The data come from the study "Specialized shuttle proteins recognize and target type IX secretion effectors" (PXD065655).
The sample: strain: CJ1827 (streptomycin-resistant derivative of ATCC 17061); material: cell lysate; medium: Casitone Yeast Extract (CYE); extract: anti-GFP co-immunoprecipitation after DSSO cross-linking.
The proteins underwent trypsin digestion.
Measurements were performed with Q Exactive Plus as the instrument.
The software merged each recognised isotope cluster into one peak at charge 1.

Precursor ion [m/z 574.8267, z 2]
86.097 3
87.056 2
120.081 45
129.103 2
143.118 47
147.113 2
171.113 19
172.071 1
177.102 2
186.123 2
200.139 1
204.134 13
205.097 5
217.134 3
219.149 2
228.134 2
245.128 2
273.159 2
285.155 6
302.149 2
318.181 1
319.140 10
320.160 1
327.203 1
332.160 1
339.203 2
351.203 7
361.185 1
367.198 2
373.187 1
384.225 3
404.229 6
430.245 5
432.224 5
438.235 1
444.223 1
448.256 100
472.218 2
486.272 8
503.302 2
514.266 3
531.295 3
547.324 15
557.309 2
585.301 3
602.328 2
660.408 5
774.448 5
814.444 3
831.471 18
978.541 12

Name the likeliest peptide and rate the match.
AVFGNLVPFGK
Estimated confidence: confident, 99%
Competing matches: nothing close

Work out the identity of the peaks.
immonium L/I	86.097
immonium N	87.056
immonium F	120.081
y1-H2O	129.103
a2	143.118
y1	147.113
b2	171.113
GN internal	172.071
FG-CO internal	177.102
y2-H2O	186.123
NL-CO internal	200.139
y2	204.134
FG internal	205.097
PF-CO internal	217.134
NL internal	228.134
PF internal	245.128
GNL internal	285.155
PFG internal	302.149
b3	318.181
FGN internal	319.140
NLV internal	327.203
y3	351.203
GNLV internal	384.225
y4-H2O	430.245
FGNL internal	432.224
y4	448.256
b5-NH3	472.218
y5	547.324
b6-NH3	585.301
b6	602.328
y6	660.408
y7	774.448
y8-NH3	814.444
y8	831.471
y9	978.541

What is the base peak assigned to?
What appears at m/z 448.256 is y4, namely the last 4 residues (PFGK), charge 1+.

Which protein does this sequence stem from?
DUF2911 domain-containing protein (SAMN05444388_11577, A0A1M5V0K1), residues 54 to 64; number of other genes with the same peptide: 1.